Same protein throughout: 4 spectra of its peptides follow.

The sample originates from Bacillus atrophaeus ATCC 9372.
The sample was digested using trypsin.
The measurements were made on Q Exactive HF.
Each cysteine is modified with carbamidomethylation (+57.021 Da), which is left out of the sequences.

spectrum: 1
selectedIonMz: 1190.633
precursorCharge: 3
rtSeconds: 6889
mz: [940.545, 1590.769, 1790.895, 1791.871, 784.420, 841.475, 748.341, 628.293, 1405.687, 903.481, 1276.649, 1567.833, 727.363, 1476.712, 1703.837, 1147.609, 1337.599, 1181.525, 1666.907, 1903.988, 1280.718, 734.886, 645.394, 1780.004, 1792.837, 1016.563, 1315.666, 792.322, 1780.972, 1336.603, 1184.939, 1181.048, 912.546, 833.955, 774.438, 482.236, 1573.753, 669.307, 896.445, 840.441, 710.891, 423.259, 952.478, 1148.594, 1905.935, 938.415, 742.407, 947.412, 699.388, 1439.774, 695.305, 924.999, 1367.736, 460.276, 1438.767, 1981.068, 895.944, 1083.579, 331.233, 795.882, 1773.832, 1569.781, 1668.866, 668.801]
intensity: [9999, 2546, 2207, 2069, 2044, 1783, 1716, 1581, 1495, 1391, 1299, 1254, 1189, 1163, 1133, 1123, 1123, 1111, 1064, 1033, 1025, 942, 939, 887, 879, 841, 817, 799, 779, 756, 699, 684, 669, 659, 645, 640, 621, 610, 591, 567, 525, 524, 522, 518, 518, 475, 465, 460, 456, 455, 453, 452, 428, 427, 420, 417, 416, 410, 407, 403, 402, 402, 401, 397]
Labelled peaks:
mz,ion
331.233,y3+
460.276,y4+
645.394,y6+
774.438,y7+
903.481,y8+
1016.563,y9+
1147.609,y10+
1276.649,y11+
1405.687,y12+
1476.712,y13+
1590.769,y14+
795.882,y14++
1703.837,y15+
1790.895,y16+
895.944,y16++
1903.988,y17+
952.478,y17++
1315.666,y25++
742.407,b6+
841.475,b7+
940.545,b8+
1280.718,b12+
1367.736,b13+
1438.767,b14+
1567.833,b15+
784.420,b15++
1666.907,b16+
833.955,b16++
1780.004,b17+
1573.753,y14-NH3+
1773.832,y16-NH3+
710.891,b14-H2O++
924.999,b18-H2O++
912.546,a8+
1184.939,precursor-NH3+++
896.445,y16++ iso1
1439.774,b14+ iso1
Candidates:
#1 LREITEVVPGSVSAEVISLNAEEMIEEGKELAK	probable

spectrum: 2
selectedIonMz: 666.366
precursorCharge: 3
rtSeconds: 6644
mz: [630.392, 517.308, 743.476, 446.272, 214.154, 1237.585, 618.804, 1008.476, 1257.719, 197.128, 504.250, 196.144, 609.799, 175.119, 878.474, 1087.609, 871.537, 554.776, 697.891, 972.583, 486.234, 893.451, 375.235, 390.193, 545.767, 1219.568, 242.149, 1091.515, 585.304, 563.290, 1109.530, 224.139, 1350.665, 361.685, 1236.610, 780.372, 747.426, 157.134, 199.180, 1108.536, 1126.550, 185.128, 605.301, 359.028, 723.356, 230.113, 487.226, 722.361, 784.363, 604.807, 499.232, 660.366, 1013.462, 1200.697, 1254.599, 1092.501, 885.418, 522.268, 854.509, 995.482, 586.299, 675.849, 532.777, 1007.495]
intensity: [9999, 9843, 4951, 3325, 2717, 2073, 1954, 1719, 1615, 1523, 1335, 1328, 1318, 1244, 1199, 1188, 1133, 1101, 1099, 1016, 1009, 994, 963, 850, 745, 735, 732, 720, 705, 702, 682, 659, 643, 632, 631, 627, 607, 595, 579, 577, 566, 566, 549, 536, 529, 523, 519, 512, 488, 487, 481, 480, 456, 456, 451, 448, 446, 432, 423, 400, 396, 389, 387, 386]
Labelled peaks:
mz,ion
175.119,y1+
375.235,y3+
446.272,y4+
517.308,y5+
630.392,y6+
743.476,y7+
871.537,y8+
972.583,y9+
1087.609,y10+
1200.697,y11+
1257.719,y12+
697.891,y13++
747.426,y14++
878.474,y16++
242.149,b2+
504.250,b4+
1126.550,b10+
1254.599,b11+
854.509,y8-NH3+
224.139,b2-H2O+
486.234,b4-H2O+
585.304,b5-H2O+
722.361,b6-H2O+
361.685,b6-H2O++
780.372,b7-NH3+
390.193,b7-H2O++
893.451,b8-NH3+
1007.495,b9-H2O+
1008.476,b9-NH3+
1108.536,b10-H2O+
1109.530,b10-NH3+
554.776,b10-H2O++
1236.610,b11-H2O+
1237.585,b11-NH3+
618.804,b11-H2O++
1350.665,b12-NH3+
214.154,a2+
660.366,precursor-H2O+++
157.134,IA-CO internal
185.128,IA internal
230.113,TQ internal
499.232,FDVH internal
Candidates:
#1 QIFDVHGLDTQIIAASIR	secure

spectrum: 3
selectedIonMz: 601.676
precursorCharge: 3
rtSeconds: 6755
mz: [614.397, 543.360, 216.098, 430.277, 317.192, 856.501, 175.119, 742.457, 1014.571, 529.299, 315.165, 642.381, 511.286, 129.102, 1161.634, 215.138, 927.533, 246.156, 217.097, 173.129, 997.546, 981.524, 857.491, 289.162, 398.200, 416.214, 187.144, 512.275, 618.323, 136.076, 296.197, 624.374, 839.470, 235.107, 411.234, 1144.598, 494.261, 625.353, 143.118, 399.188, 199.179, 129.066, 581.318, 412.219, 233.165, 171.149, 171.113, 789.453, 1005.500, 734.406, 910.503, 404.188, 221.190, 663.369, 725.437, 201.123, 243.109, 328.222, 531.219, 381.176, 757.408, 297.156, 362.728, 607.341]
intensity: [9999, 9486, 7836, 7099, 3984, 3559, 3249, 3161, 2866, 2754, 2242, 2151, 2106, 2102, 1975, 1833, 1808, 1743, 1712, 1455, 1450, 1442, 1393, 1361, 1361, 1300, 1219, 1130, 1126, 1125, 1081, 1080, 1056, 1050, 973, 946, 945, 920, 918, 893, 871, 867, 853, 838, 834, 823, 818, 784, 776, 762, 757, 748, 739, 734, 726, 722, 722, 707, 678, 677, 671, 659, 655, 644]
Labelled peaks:
mz,ion
175.119,y1+
246.156,y2+
317.192,y3+
430.277,y4+
543.360,y5+
614.397,y6+
742.457,y7+
856.501,y8+
927.533,y9+
1014.571,y10+
1161.634,y11+
581.318,y11++
216.098,b2+
315.165,b3+
416.214,b4+
529.299,b5+
642.381,b6+
789.453,b7+
725.437,y7-NH3+
839.470,y8-NH3+
910.503,y9-NH3+
997.546,y10-NH3+
297.156,b3-H2O+
398.200,b4-H2O+
399.188,b4-NH3+
511.286,b5-H2O+
512.275,b5-NH3+
624.374,b6-H2O+
625.353,b6-NH3+
173.129,VT-CO internal
187.144,TL-CO internal
201.123,VT internal
215.138,TL internal
217.097,FS-H2O internal
235.107,FS internal
243.109,NQ internal
328.222,TLI internal
Candidates:
#1 TNVTLIFSANQALLAAR	secure

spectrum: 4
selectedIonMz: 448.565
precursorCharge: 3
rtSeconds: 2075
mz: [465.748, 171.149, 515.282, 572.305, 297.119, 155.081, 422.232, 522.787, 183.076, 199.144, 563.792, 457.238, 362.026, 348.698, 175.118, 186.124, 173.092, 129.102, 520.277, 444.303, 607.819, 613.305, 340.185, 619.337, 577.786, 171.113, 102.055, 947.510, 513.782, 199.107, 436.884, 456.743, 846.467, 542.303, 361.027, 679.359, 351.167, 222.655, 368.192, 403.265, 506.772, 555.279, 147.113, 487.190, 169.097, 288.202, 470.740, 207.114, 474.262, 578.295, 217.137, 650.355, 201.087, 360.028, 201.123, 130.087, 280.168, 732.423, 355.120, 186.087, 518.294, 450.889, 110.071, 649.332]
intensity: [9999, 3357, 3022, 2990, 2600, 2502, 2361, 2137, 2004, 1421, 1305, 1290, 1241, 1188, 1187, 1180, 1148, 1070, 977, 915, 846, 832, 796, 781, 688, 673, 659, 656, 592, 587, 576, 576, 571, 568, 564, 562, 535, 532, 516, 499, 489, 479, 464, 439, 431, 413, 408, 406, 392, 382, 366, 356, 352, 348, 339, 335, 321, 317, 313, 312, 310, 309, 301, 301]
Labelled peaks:
mz,ion
175.118,y1+
288.202,y2+
444.303,y3+
222.655,y3++
280.168,y4++
348.698,y5++
422.232,y6++
465.748,y7++
515.282,y8++
572.305,y9++
607.819,y10++
201.087,b2+
542.303,y4-NH3+
679.359,y5-NH3+
340.185,y5-NH3++
456.743,y7-H2O++
457.238,y7-NH3++
506.772,y8-NH3++
563.792,y9-NH3++
183.076,b2-H2O+
297.119,b3-H2O+
102.055,a1+
173.092,a2+
186.087,AN internal
487.190,SFHD internal
110.071,H immonium
Candidates:
#1 EANVSFHDRLR	secure
Likely also present: VVTPTNLTDKQK [z=3] - y1+ 147.113, b2+ 199.144, y3+ 403.265, y4+ 518.294, y5+ 619.337, y6+ 732.423, y7+ 846.467, y8+ 947.510

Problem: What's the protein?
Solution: Probable transaldolase (tal, A0ABM5M2D4).

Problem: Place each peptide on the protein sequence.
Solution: EANVSFHDRLR (35-45), LREITEVVPGSVSAEVISLNAEEMIEEGKELAK (44-76), TNVTLIFSANQALLAAR (105-121), QIFDVHGLDTQIIAASIR (150-167).

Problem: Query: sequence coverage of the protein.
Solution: Coverage by residue: 77 of 212 (36%).